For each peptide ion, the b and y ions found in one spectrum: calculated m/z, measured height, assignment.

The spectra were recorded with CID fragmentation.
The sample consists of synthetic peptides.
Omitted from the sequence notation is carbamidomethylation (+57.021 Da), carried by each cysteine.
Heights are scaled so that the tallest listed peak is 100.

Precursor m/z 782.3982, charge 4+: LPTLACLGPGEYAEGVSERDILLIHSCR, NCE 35
262.474 1 y6³⁺
280.124 5 y4²⁺
300.169 1 y7³⁺
312.192 4 b3
335.150 2 y2
376.206 2 y9³⁺
393.208 4 y6²⁺
422.182 14 y3
425.276 6 b4
428.240 2 y10³⁺
449.750 4 y7²⁺
471.254 2 y11³⁺
496.313 12 b5
500.265 2 y12³⁺
506.292 7 y8²⁺
533.287 4 y13³⁺
552.295 8 y14³⁺
559.241 40 y4
563.805 3 y9²⁺
595.309 5 y15³⁺
618.988 10 y16³⁺
641.856 5 y10²⁺
656.344 12 b6
672.325 27 y5
673.342 16 y17³⁺
706.377 25 y11²⁺
716.357 13 y18³⁺
735.364 9 y19³⁺
749.893 43 y12²⁺
767.715 85 y20³⁺
769.428 35 b7
786.722 12 y21³⁺
799.428 11 y13²⁺
824.416 13 y22³⁺
826.449 15 b8
827.938 38 y14²⁺
877.760 100 y23³⁺
892.460 43 y15²⁺
898.493 13 y7
901.439 55 y24³⁺
902.470 45 b25³⁺
923.502 12 b9
927.978 44 y16²⁺
931.481 10 b26³⁺
939.134 21 y25³⁺
972.816 28 y26³⁺
980.523 16 b10
984.825 3 b27³⁺
1000.991 5 b19²⁺
1005.167 10 y27³⁺
1009.510 41 y17²⁺
1011.577 4 y8
1058.504 28 b20²⁺
1074.031 7 y18²⁺
1102.542 19 y19²⁺
1109.566 17 b11
1115.046 24 b21²⁺
1126.604 2 y9
1151.068 44 y20²⁺
1171.589 16 b22²⁺
1179.579 45 y21²⁺
1228.130 19 b23²⁺
1236.121 8 y22²⁺
1272.629 4 b12
1282.705 1 y10
1284.672 8 b24²⁺

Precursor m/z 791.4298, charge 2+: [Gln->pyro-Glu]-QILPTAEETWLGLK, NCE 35
317.218 4 y3
430.302 3 y4
536.308 3 b5
607.345 3 b6
616.382 4 y5
622.830 100 y11²⁺
679.372 18 y12²⁺
717.429 7 y6
736.388 3 b7
846.472 11 y7
865.430 2 b8
966.478 2 b9
975.515 16 y8
1046.552 7 y9
1147.599 1 y10
1152.557 1 b10
1244.652 4 y11
1265.641 5 b11
1322.663 1 b12
1435.747 5 b13

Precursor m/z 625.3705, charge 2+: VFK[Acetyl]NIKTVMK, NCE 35
247.144 9 b2
278.153 24 y2
322.692 1 b5²⁺
377.222 12 y3
386.739 1 b6²⁺
417.250 36 b3
437.263 4 b7²⁺
478.269 38 y4
486.797 5 b8²⁺
502.302 100 y8²⁺
531.293 9 b4
552.318 3 b9²⁺
575.836 100 y9²⁺
606.364 44 y5
644.377 25 b5
719.448 19 y6
772.472 4 b6
833.491 77 y7
873.519 14 b7
972.588 33 b8
1003.597 53 y8
1103.628 42 b9
1150.665 3 y9

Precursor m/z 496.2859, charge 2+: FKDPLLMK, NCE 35
147.113 2 y1
276.171 28 b2
278.153 6 y2
357.713 2 b6²⁺
358.704 1 y6²⁺
391.237 35 y3
423.233 15 b7²⁺
488.250 13 b4
504.321 2 y4
601.374 72 y5
714.419 7 b6
716.401 100 y6
844.496 5 y7
845.459 10 b7

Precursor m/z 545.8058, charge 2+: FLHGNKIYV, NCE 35
261.160 3 b2
281.150 21 y2
285.145 1 b5²⁺
318.689 5 y5²⁺
398.219 15 b3
405.735 4 b7²⁺
415.730 100 y7²⁺
455.240 3 b4
472.272 3 y8²⁺
487.266 100 b8²⁺
522.329 12 y4
569.283 2 b5
636.372 2 y5
693.393 17 y6
697.378 7 b6
810.462 19 b7
830.452 10 y7
973.525 8 b8

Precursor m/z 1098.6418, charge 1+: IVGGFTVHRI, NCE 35
524.330 1 y4
811.446 9 b8
829.468 2 y7
886.489 2 y8
967.547 20 b9
985.558 100 y9

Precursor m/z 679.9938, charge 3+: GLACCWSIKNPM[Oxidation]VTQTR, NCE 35
242.150 4 b3
276.167 4 y2
376.192 1 y6²⁺
402.181 7 b4
404.225 7 y3
424.718 100 y7²⁺
481.740 11 y8²⁺
505.273 28 y4
538.754 7 b9²⁺
545.787 67 y9²⁺
562.211 10 b5
595.776 16 b10²⁺
602.329 34 y10²⁺
604.341 39 y5
644.302 39 b11²⁺
645.845 69 y11²⁺
717.820 5 b12²⁺
738.885 37 y12²⁺
748.291 19 b6
751.377 10 y6
767.354 14 b13²⁺
817.878 14 b14²⁺
818.900 55 y13²⁺
835.323 8 b7
848.429 49 y7
881.907 10 b15²⁺
898.916 47 y14²⁺
932.431 5 b16²⁺
934.434 48 y15²⁺
948.407 20 b8
962.472 10 y8
990.976 1 y16²⁺
1076.502 8 b9
1190.545 31 b10

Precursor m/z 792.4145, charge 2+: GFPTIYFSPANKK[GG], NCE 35
261.156 3 y1
389.251 3 y2
403.198 2 b4
453.246 2 y7²⁺
503.294 4 y3
516.282 8 b5
574.331 2 y4
591.319 2 y9²⁺
662.340 3 b12²⁺
671.383 39 y5
679.345 10 b6
690.370 100 y11²⁺
758.416 38 y6
763.904 4 y12²⁺
826.413 9 b7
905.484 32 y7
913.445 9 b8
1068.547 54 y8
1081.535 2 b10
1181.631 6 y9
1195.578 2 b11
1282.679 2 y10
1323.673 4 b12
1379.732 1 y11

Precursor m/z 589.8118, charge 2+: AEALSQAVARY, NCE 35
182.081 2 y1
201.087 5 b2
272.124 8 b3
338.182 10 y2
385.208 5 b4
409.219 17 y3
454.253 1 y8²⁺
472.240 3 b5
489.772 12 y9²⁺
499.275 100 b10²⁺
508.288 10 y4
579.325 8 y5
600.299 2 b6
671.336 6 b7
707.383 6 y6
770.404 9 b8
794.416 17 y7
841.441 6 b9
907.500 4 y8
978.537 5 y9
997.543 6 b10

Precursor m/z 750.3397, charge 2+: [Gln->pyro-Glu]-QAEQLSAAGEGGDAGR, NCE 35
232.140 3 y2
303.178 7 y3
312.119 3 b3
418.204 5 y4
440.178 15 b4
475.226 12 y5
530.755 1 y12²⁺
532.247 42 y6
553.262 34 b5
594.784 11 y13²⁺
640.294 17 b6
659.305 5 y14²⁺
661.290 14 y7
694.824 11 y15²⁺
711.331 13 b7
718.311 100 y8
782.368 50 b8
789.349 40 y9
839.389 15 b9
860.386 19 y10
947.418 34 y11
968.432 20 b10
1025.453 6 b11
1060.502 8 y12
1082.475 4 b12
1197.502 3 b13
1268.539 10 b14
1325.560 3 b15

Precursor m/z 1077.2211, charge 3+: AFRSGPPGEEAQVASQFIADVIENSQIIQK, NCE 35
358.719 1 y6²⁺
375.214 3 b3
385.701 3 b8²⁺
388.255 25 y3
450.222 1 b9²⁺
462.246 2 b4
480.261 2 y8²⁺
501.340 20 y4
514.743 2 b10²⁺
519.267 3 b5
536.803 2 y9²⁺
550.262 2 b11²⁺
586.338 6 y10²⁺
614.291 4 b12²⁺
616.320 7 b6
629.398 16 y5
643.851 4 y11²⁺
663.826 11 b13²⁺
679.370 6 y12²⁺
699.344 10 b14²⁺
713.373 6 b7
716.430 35 y6
735.912 6 y13²⁺
742.860 13 b15²⁺
770.394 7 b8
806.889 10 b16²⁺
809.446 9 y14²⁺
830.473 46 y7
873.475 12 y15²⁺
880.424 28 b17²⁺
899.437 11 b9
916.991 10 y16²⁺
936.966 45 b18²⁺
952.510 16 y17²⁺
959.516 60 y8
972.484 44 b19²⁺
1002.044 23 y18²⁺
1028.480 35 b10
1029.998 73 b20²⁺
1066.073 12 y19²⁺
1079.532 5 b21²⁺
1099.517 13 b11
1101.592 8 y20²⁺
1136.074 68 b22²⁺
1166.113 12 y21²⁺
1171.668 15 y10
1200.595 66 b23²⁺
1227.575 31 b12
1230.635 13 y22²⁺
1257.617 51 b24²⁺
1259.145 6 y23²⁺
1286.695 34 y11
1301.133 20 b25²⁺
1307.672 12 y24²⁺
1326.644 23 b13
1356.198 11 y25²⁺
1357.732 40 y12
1365.162 26 b26²⁺
1384.709 4 y26²⁺
1397.681 23 b14
1421.704 100 b27²⁺
1428.225 11 y27²⁺
1470.816 6 y13
1478.246 63 b28²⁺
1484.713 7 b15
1542.275 10 b29²⁺
1579.809 2 y29²⁺
1612.771 8 b16
1617.885 13 y14
1745.943 2 y15
1759.840 6 b17
1832.975 3 y16
1872.924 4 b18

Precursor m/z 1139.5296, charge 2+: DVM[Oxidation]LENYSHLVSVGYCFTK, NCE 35
362.138 3 b3
395.229 4 y3
475.222 2 b4
553.235 1 b9²⁺
555.260 10 y4
587.302 2 y10²⁺
604.265 2 b5
655.832 1 y11²⁺
699.348 3 y12²⁺
718.323 15 y5
775.344 85 y6
780.872 3 b14²⁺
837.901 5 y14²⁺
862.403 5 b15²⁺
874.413 18 y7
881.371 14 b7
902.422 8 y15²⁺
942.419 1 b16²⁺
958.964 8 y16²⁺
961.445 100 y8
968.403 6 b8
1015.953 3 b17²⁺
1032.482 27 y17²⁺
1060.513 45 y9
1066.477 5 b18²⁺
1082.016 32 y18²⁺
1105.462 16 b9
1173.597 31 y10
1218.546 38 b10
1310.656 32 y11
1317.614 73 b11
1397.688 34 y12
1404.646 12 b12
1503.715 25 b13
1560.752 27 y13
1674.794 22 y14
1723.800 14 b15
1803.837 8 y15
1883.830 3 b16
1916.921 2 y16